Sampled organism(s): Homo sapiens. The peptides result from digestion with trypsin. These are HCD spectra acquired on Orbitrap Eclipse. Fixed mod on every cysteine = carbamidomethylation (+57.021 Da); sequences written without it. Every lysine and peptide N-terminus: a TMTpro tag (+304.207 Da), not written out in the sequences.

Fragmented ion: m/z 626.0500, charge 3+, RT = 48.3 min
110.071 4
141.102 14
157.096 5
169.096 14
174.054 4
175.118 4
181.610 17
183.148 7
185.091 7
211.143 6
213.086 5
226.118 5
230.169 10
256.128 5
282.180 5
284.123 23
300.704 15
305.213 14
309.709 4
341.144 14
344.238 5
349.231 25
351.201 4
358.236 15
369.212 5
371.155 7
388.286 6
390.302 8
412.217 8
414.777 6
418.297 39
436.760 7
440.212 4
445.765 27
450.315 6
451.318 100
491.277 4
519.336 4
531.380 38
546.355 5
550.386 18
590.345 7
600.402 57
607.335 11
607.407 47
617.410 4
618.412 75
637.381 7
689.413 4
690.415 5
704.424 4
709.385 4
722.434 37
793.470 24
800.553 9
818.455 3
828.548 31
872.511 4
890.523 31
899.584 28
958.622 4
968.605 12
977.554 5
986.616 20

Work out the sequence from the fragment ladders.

The precursor at m/z 626.0500 with charge 3+ has a neutral mass of 1875.128 Da.

We read the y series from the C-terminus, starting from water plus a proton (19.018):
y1 451.318: +432.300 = K(+304.21)
y2 550.386: +99.068 = V
y3 607.407: +57.021 = G
y4 722.434: +115.027 = D
y5 793.470: +71.036 = A
y6 890.523: +97.053 = P
y7 977.554: +87.031 = S
Whole peptide (MH+) minus the last y ion: 898.58 = unidentified residues

b-ion ladder, read starting at the N-terminus, from a single proton (1.007):
b1 418.297: +417.290 = L/I with the terminal +304.21
b2 531.380: +113.083 = L/I
b3 618.412: +87.032 = S
b5 828.548: +210.136 = possibly L/I + P (order not shown)
b6 899.584: +71.036 = A
b7 986.616: +87.032 = S

So far the sequence reads LLS<gap 210.136>ASPADGVK, with masses in place of the unread parts. Any L could be I.

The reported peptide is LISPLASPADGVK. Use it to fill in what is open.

PL accounts for the 210.136 gap (calc. 210.137).
Calculated mass 1875.133 Da; observed 1875.128 Da.

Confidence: confident, 99%
Labelled peaks:
- y1+, 451.318
- y2+, 550.386
- y3+, 607.407
- y4+, 722.434
- y5+, 793.470
- y6+, 890.523
- y6++, 445.765
- y7+, 977.554
- b1+, 418.297
- b2+, 531.380
- b3+, 618.412
- b5+, 828.548
- b6+, 899.584
- b7+, 986.616
- y4-H2O+, 704.424
- y6-H2O+, 872.511
- y6-H2O++, 436.760
- b3-H2O+, 600.402
- b7-H2O+, 968.605
- a1+, 390.302
- a5+, 800.553
- a7+, 958.622
- int PA-CO, 141.102
- int GV, 157.096
- int PA, 169.096
- int PL-CO, 183.148
- int SP, 185.091
- int PL, 211.143
- int ASP, 256.128
- int PLA, 282.180
- int PAD, 284.123
- int PADG, 341.144
- int SPLA, 369.212
- int SPAD, 371.155
- int PADGV, 440.212
- whole tag, 305.213